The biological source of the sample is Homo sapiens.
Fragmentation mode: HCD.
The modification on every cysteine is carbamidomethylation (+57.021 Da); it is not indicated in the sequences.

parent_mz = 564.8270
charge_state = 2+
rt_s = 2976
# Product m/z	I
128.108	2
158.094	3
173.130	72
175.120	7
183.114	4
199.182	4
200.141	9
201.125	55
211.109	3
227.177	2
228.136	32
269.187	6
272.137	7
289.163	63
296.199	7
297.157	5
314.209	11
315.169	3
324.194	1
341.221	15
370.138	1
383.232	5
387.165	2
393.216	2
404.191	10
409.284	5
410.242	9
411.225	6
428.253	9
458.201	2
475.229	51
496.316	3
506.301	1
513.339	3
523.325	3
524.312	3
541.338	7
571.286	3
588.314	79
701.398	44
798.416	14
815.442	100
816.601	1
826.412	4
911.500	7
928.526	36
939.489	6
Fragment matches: [(815.44, "y7"), (588.31, "y5"), (173.13, "a2"), (289.16, "y2"), (201.13, "b2"), (475.23, "y4"), (701.40, "y6"), (928.53, "y8"), (228.14, "internal IN"), (341.22, "internal LIN"), (798.42, "y7-NH3"), (314.21, "b3"), (404.19, "y3"), (410.24, "b4-H2O"), (200.14, "internal IN-CO"), (428.25, "b4"), (911.50, "y8-NH3"), (272.14, "y2-NH3"), (541.34, "b5"), (296.20, "b3-H2O"), (175.12, "y1"), (411.23, "b4-NH3"), (199.18, "internal LI-CO"), (183.11, "b2-H2O"), (524.31, "b5-NH3"), (513.34, "a5"), (523.33, "b5-H2O"), (571.29, "y5-NH3"), (158.09, "y1-NH3"), (227.18, "internal LI"), (387.17, "y3-NH3"), (458.20, "y4-NH3")]
Best match: SLINLLADNR (0.99)
Modifications: none
Elemental formula: C48H85N15O16
Matched intensity: 93%
Backbone bonds with an ion: 8 of 9
Neutral mass: 1127.639 Da